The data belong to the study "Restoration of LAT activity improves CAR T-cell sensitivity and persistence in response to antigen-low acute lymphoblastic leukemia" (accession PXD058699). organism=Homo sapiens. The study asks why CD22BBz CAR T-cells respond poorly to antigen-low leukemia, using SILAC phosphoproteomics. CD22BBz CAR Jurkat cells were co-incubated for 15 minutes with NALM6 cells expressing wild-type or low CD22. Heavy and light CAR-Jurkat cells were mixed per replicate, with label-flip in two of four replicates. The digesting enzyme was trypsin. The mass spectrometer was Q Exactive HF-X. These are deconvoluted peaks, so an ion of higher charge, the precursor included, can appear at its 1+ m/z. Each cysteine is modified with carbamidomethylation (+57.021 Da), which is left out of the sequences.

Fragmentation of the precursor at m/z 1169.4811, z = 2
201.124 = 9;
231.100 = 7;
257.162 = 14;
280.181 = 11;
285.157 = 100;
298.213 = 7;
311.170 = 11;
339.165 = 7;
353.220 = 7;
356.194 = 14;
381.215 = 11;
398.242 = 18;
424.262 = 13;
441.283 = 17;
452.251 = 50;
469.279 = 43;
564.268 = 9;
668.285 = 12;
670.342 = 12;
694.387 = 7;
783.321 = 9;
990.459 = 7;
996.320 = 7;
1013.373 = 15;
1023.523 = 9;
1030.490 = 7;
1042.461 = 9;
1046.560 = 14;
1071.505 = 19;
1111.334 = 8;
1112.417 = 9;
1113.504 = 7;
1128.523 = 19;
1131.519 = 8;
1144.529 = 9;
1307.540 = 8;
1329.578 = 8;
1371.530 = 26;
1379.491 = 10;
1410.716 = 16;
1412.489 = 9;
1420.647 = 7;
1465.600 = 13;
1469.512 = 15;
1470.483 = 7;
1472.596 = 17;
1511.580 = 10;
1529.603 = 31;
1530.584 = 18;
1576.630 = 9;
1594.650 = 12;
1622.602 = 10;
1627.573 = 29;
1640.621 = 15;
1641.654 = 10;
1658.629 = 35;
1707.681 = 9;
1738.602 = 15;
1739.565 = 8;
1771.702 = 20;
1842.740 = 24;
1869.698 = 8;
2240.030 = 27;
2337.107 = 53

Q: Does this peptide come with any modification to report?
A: Yes. The peptide carries the following: oxidation on M17, phosphorylation on S18 and a SILAC label on K22.

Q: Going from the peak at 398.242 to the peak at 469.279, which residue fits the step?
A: It works out to 71.037, which fits alanine (A) (residue mass 71.037).

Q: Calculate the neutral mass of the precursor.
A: (m/z − 1.00728) × 2 = 2336.948 Da.

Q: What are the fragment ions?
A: 285.16 b3 | 452.25 b5-NH3 | 469.28 b5 | 1658.63 y16-H3PO4 | 1529.60 y15-H3PO4 | 1627.57 y15 | 1371.53 y13-H3PO4 | 1842.74 y18-H3PO4 | 1771.70 y17-H3PO4 | 398.24 b4 | 441.28 a5 | 1013.37 y9-H3PO4 | 1469.51 y13 | 1738.60 y16-H2O | 257.16 a3 | 668.29 y6-H3PO4 | 280.18 y2 | 381.22 b4-NH3 | 1412.49 y12 | 783.32 y7-H3PO4 | 1869.70 y17 | 298.21 int ILA | 694.39 b7-NH3 | 996.32 y8

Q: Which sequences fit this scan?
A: NGILAIEGTGSDVDDDM[+15.9949]S[+79.9663]GDEK[+4.0251] - very high

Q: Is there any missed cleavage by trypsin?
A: There are none.

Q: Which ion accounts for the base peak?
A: Peak m/z 285.157 -> b3: the first 3 residues (NGI), charge 1+.

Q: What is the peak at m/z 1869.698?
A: Peak m/z 1869.698 -> y17: the last 17 residues (IEGTGSDVDDDMSGDEK), charge 1+.

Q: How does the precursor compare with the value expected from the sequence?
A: theoretical_mz=1169.4825; error=-1.2 ppm.